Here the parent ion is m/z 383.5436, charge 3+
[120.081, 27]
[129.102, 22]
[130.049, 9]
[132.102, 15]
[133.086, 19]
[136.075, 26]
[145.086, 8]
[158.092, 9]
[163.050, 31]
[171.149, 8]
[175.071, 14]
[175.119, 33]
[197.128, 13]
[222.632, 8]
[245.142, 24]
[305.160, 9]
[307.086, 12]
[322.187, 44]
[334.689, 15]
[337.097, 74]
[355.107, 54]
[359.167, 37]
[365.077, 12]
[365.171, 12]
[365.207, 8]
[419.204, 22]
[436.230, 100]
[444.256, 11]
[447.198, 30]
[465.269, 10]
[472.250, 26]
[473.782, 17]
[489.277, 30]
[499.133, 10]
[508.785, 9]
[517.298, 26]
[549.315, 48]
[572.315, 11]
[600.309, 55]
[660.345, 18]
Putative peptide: DSRLQLNFR - 0.99
Modified residues: none | Monoisotopic mass: 1147.6098 Da | Bonds covered: 8 of 8 | Source protein: Carbonic anhydrase 9 (CA9, Q16790)
Marked peaks: {"175.119": "y1 +R", "322.187": "y2 +F", "436.230": "y3 +N", "549.315": "y4 +L", "473.782": "y7²⁺ +RLQ", "517.298": "y8²⁺ +S", "359.167": "b3 +DSR", "472.250": "b4 +L", "600.309": "b5 +Q", "158.092": "y1-NH3", "305.160": "y2-NH3", "419.204": "y3-NH3", "660.345": "y5-NH3", "465.269": "y7-NH3²⁺", "508.785": "y8-NH3²⁺", "175.071": "a2", "444.256": "a4", "572.315": "a5", "120.081": "F immonium"}

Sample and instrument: The biological source of the sample is Homo sapiens. Sample conditions: strain: LP-1; material: cell line MHC class I immunopeptides; extract: 20% acetonitrile C18 elution. A protease was not used on the sample before the peptides were measured. Instrument: Q Exactive (fragmentation by HCD).